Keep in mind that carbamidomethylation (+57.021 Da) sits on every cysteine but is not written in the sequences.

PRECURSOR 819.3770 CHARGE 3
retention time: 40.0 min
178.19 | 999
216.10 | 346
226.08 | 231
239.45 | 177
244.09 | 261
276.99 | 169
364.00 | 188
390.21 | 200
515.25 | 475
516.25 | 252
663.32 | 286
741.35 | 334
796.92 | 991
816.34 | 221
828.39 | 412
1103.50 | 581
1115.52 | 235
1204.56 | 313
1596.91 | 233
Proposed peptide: NETSATHQFVHTFQSPEPENR (probable)
Precursor error: -2.5 ppm | Bonds covered: 7 of 20 | Protein match: G-protein coupled receptor-associated protein LMBRD2 (LMBRD2, Q68DH5) | Taxon: Homo sapiens | Precursor neutral mass: 2455.109 Da
Fragment matches:
  1103.50 y9+
  515.25 y4+
  828.39 y7+
  216.10 a2+
  741.35 y6+
  1204.56 y10+
  244.09 b2+
  1115.52 b10+
  226.08 b2-H2O+

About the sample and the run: Organism(s): Homo sapiens. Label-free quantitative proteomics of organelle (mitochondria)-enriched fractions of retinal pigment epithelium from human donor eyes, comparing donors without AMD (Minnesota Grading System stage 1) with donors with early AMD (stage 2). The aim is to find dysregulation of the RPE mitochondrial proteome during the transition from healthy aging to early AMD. Peptides were generated by digestion with trypsin. The measurements were made on Orbitrap Fusion Lumos.